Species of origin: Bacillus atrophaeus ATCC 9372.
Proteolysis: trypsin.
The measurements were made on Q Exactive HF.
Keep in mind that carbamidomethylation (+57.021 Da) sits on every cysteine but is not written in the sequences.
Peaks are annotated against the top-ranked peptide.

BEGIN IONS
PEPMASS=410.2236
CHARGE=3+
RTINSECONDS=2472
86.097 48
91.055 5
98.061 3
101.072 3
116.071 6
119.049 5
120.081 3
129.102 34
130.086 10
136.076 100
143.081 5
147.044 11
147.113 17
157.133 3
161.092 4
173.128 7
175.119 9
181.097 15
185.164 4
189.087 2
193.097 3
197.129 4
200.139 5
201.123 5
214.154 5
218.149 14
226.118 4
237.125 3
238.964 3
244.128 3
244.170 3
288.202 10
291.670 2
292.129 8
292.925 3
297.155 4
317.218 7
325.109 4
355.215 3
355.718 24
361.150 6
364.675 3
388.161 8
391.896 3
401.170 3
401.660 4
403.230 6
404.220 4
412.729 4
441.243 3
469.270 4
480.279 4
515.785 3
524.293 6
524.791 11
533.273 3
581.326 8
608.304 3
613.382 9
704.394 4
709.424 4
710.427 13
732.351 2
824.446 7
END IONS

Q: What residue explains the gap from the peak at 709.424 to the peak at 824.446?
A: The residue matching the gap of 115.022 is aspartate (D), residue mass 115.027.

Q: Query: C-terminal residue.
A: Lysine, K.

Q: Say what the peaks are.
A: [(147.11, "y1"), (218.15, "y2"), (317.22, "y3"), (480.28, "y4"), (581.33, "y5"), (709.42, "y6"), (355.22, "y6^2+"), (824.45, "y7"), (412.73, "y7^2+"), (469.27, "y8^2+"), (292.13, "b2"), (129.10, "y1-H2O"), (130.09, "y1-NH3"), (200.14, "y2-H2O"), (201.12, "y2-NH3"), (524.29, "y9-H2O^2+"), (524.79, "y9-NH3^2+"), (732.35, "b6-NH3"), (404.22, "precursor-H2O^3+"), (244.13, "internal DK"), (86.10, "immonium L/I"), (101.07, "immonium Q"), (136.08, "immonium Y")]

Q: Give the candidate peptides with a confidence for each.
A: {"YQIDKTYVAK": "99%"}

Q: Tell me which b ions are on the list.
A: b2.

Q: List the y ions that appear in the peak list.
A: y1, y2, y3, y4, y5, y6, y7 and y8.

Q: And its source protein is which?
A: Pseudouridine synthase (BATR1942_09460, A0ABN3ZA07), residues 126 to 135.